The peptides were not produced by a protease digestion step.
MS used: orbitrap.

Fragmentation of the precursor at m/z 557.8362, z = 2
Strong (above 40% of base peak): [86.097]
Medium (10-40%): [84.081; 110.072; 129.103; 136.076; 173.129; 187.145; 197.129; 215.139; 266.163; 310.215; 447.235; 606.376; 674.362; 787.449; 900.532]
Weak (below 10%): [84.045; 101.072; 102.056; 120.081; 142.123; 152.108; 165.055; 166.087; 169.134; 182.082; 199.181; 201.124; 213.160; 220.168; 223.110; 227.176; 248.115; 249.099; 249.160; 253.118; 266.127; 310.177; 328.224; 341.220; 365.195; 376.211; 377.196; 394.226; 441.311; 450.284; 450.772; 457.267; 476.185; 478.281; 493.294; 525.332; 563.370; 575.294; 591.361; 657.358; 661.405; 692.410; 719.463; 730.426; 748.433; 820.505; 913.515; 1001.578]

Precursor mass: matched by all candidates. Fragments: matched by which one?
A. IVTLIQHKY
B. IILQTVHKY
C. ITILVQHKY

ITILVQHKY, option C. Totals of matched b and y ions: 6 for A, 5 for B and 13 for C.

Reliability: 99%
Peak labels: immonium Q-NH3 84.045 | immonium K-NH3 84.081 | immonium L/I 86.097 | immonium Q 101.072 | immonium H 110.072 | immonium Y 136.076 | y1 182.082 | a2 187.145 | b2-H2O 197.129 | IL-CO internal 199.181 | LV internal 213.160 | b2 215.139 | IL internal 227.176 | QH internal 266.127 | HK internal 266.163 | y2 310.177 | b3-H2O 310.215 | b3 328.224 | LVQ internal 341.220 | VQH internal 365.195 | y6 2+ 394.226 | b4 441.311 | y3 447.235 | y7 2+ 450.772 | LVQH internal 478.281 | y4 575.294 | y5 674.362 | y6 787.449 | y7 900.532 | y8 1001.578